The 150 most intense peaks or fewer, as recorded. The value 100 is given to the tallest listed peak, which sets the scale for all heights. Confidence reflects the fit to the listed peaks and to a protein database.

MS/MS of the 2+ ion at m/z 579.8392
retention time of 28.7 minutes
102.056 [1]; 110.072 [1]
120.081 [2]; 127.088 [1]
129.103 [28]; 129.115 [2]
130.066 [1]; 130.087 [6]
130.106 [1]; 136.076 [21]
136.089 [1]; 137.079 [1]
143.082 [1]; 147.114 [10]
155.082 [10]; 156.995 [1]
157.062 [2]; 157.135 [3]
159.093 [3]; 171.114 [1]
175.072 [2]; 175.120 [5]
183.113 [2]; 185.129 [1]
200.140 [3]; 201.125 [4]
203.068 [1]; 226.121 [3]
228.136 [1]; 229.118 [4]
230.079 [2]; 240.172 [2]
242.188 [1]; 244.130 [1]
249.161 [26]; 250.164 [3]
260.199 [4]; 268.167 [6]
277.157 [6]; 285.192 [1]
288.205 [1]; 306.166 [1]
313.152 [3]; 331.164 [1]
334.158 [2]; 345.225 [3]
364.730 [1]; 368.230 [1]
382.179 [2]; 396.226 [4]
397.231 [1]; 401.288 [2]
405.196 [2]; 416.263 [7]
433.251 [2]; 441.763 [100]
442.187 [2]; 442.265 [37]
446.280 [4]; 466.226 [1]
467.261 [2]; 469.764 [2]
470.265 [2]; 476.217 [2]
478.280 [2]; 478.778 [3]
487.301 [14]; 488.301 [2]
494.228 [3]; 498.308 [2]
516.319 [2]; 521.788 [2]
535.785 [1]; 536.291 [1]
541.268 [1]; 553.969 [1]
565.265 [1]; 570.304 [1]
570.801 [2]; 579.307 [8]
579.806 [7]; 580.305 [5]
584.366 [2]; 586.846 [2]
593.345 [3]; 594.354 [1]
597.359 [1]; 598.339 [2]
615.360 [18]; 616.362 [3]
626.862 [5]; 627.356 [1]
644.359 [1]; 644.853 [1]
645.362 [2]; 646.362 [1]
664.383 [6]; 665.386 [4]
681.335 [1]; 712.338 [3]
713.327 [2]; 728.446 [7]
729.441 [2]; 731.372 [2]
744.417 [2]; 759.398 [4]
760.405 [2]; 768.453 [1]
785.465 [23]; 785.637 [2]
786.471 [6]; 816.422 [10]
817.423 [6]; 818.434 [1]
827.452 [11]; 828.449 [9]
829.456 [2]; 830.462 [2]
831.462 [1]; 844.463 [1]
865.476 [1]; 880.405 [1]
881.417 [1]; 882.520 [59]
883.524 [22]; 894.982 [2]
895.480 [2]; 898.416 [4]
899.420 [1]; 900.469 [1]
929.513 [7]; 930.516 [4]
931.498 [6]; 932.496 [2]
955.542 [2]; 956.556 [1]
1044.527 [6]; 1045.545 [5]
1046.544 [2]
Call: YLPGLQAAGIR - 99%
Mods: none
Calculated monoisotopic mass: 1157.6557 Da
Intensity explained: 57%
Backbone bonds with an ion: 10 of 10
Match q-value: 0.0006
Residues the ladder does not order: none
Peak annotations:
  127.088 internal-PG-CO
  129.115 imm(R)
  136.076 imm(Y)
  137.079 imm(Y) isotope
  143.082 internal-AA
  155.082 internal-PG
  171.114 internal-GL
  175.120 y1
  249.161 a2
  250.164 a2 isotope
  268.167 internal-LPG
  277.157 b2
  288.205 y2
  345.225 y3
  364.730 y7²⁺
  396.226 internal-PGLQ
  397.231 internal-PGLQ isotope
  416.263 y4
  433.251 y9-NH3²⁺
  441.763 y9²⁺
  442.265 y9²⁺ isotope
  467.261 internal-PGLQA
  487.301 y5
  488.301 y5 isotope
  498.308 y10²⁺
  598.339 y6-NH3
  615.360 y6
  616.362 y6 isotope
  728.446 y7
  785.465 y8
  786.471 y8 isotope
  882.520 y9
  883.524 y9 isotope

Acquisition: Species: Desulfofundulus sp. TPOSR. Sample conditions: strain: TPOSR (DSM 110707); genome: GCF_011393055.1; material: cells; treatment: lactate (20 mM) as electron donor; time: mid-exponential phase. The digestion used trypsin. Spectra were recorded on Orbitrap Exploris 480 using HCD fragmentation.